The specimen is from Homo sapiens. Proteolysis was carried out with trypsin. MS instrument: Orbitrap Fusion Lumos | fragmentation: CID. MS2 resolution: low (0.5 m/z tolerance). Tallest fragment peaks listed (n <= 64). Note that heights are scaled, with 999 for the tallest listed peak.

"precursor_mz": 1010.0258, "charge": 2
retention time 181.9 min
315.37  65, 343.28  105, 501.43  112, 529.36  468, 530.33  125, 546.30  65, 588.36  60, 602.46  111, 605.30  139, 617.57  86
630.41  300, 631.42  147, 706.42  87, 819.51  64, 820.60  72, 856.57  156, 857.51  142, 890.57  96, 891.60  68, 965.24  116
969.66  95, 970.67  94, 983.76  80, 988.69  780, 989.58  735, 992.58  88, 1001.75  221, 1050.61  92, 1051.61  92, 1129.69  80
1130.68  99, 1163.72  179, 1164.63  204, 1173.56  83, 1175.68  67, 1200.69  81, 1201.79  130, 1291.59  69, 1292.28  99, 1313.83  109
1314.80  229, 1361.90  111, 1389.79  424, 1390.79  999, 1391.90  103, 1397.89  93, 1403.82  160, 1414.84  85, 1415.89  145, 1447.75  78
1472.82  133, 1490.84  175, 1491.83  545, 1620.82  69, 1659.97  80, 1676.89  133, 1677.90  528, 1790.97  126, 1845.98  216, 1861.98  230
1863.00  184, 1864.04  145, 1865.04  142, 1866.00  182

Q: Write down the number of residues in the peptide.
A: Number of residues: 16.

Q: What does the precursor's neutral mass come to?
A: With 1.00728 as the proton mass, (m/z − 1.00728) × 2 = 2018.037 Da.

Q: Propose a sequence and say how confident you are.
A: (+229.16)-IGETPELC(+57.02)ALTGPFER (0.99)

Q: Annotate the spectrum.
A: y5 at 605.30 | y6 +T at 706.42 | y7 +L at 819.51 | y8 +A at 890.57 | y9 +C(+57.02) at 1050.61 | y10 +L at 1163.72 | y12 +PE at 1389.79 | y13 +T at 1490.84 | y15 +GE at 1676.89 | b1 +(+229.16)-I at 343.28 | b3 +GE at 529.36 | b4 +T at 630.41 | b6 +PE at 856.57 | b7 +L at 969.66 | b8 +C(+57.02) at 1129.69 | b9 +A at 1200.69 | b10 +L at 1313.83 | b11 +T at 1414.84 | y5-NH3 at 588.36 | y13-H2O at 1472.82 | a1 at 315.37 | a3 at 501.43 | a4 at 602.46 | b4 13C at 631.42 | y8 13C at 891.60

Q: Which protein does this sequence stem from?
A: tRNA wybutosine-synthesizing protein 4 (LCMT2, O60294), residues 126 to 141.